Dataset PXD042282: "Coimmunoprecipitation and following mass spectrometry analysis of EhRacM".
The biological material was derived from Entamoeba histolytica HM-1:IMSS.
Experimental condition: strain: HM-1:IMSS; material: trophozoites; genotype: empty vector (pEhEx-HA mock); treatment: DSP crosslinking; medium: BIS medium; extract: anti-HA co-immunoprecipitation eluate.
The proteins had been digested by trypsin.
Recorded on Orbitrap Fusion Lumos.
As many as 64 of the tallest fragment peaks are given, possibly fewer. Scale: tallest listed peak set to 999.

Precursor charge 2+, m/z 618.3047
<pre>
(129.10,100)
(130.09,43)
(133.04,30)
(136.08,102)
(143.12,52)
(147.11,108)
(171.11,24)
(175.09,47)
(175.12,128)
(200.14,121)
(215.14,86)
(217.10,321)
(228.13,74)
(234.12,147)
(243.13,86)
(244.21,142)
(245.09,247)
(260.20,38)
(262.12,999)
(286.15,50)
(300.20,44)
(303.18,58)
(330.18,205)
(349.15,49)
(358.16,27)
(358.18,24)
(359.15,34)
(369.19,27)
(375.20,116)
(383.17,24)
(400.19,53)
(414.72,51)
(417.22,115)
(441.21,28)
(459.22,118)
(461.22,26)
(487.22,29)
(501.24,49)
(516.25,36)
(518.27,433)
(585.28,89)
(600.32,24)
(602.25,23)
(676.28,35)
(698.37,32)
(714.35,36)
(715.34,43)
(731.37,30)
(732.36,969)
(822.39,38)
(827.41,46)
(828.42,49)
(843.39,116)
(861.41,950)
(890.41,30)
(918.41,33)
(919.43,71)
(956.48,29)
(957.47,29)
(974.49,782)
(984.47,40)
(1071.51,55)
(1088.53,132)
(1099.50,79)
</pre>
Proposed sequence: FNLEDVTNQR
Match probability: 99%
PTMs: none
Monoisotopic mass: 1234.5942 Da
Precursor error: +0.5 ppm
Explained intensity: 73%
Backbone bonds with an ion: 8 of 9
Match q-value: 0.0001
From protein: Myosin heavy chain (EHI_110180, C4LU72)
Protein positions: 1729-1738
Taxon: Entamoeba histolytica
Fragment annotation: {"175.12": "y1", "200.14": "internal NL-CO", "215.14": "internal LE-CO", "228.13": "internal NL", "234.12": "a2", "243.13": "internal LE", "245.09": "b2-NH3", "262.12": "b2", "286.15": "y2-NH3", "303.18": "y2", "358.16": "internal LED", "358.18": "b3-NH3", "375.20": "b3", "400.19": "y3-NH3", "417.22": "y3", "487.22": "b4-NH3", "501.24": "y4-NH3", "518.27": "y4", "600.32": "y5-NH3", "602.25": "b5-NH3", "714.35": "y6-H2O", "715.34": "y6-NH3", "732.36": "y6", "843.39": "y7-H2O", "861.41": "y7", "956.48": "y8-H2O", "957.47": "y8-NH3", "974.49": "y8", "1071.51": "y9-NH3", "1088.53": "y9"}